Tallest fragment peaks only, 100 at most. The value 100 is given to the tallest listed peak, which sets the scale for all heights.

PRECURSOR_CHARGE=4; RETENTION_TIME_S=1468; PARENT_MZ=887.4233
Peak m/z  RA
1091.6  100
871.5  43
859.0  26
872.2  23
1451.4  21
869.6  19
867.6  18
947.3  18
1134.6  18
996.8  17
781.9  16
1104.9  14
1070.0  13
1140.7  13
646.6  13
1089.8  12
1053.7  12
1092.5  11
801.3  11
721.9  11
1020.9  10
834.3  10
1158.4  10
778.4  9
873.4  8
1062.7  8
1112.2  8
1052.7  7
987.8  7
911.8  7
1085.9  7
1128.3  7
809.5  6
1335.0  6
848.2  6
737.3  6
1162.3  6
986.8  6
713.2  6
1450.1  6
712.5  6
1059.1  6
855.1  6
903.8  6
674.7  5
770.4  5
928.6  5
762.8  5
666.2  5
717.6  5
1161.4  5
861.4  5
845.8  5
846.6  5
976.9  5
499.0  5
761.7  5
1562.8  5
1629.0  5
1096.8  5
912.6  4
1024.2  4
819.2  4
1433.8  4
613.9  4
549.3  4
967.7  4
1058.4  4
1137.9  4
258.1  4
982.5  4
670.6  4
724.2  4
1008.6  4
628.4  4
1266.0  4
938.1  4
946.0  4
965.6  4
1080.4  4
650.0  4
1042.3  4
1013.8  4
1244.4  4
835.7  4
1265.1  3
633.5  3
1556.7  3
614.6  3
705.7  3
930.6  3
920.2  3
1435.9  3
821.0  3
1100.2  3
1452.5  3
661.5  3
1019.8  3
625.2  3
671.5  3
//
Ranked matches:
1. DVM[+15.9949]QNHLLQMLCLVAMEKPASTNSDDVRDEK (favoured)
2. DVMQNHLLQM[+15.9949]LCLVAMEKPASTNSDDVRDEK (outside chance)
Annotated peaks under the best match: 1091.6 is b29+++, 1451.4 is b26++, 947.3 is y17++, 1134.6 is b30+++, 996.8 is y18++, 1104.9 is y20++, 646.6 is y5, 721.9 is b12++, 778.4 is b13++, 258.1 is y2-H2O, 724.2 is b6-NH3, 628.4 is y5-H2O

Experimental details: Species sampled: Homo sapiens. Experimental condition: strain: HEK293T; material: Flag-immunopurified G6PD from cells; genotype: G6PD site-specific acetyl-lysine K95; extract: in-gel trypsin digest of G6PD band. Proteins were cut into peptides with trypsin. The instrument was LTQ Orbitrap, and the fragmentation method was CID. Fragment masses are of low resolution, good to about 0.5 m/z.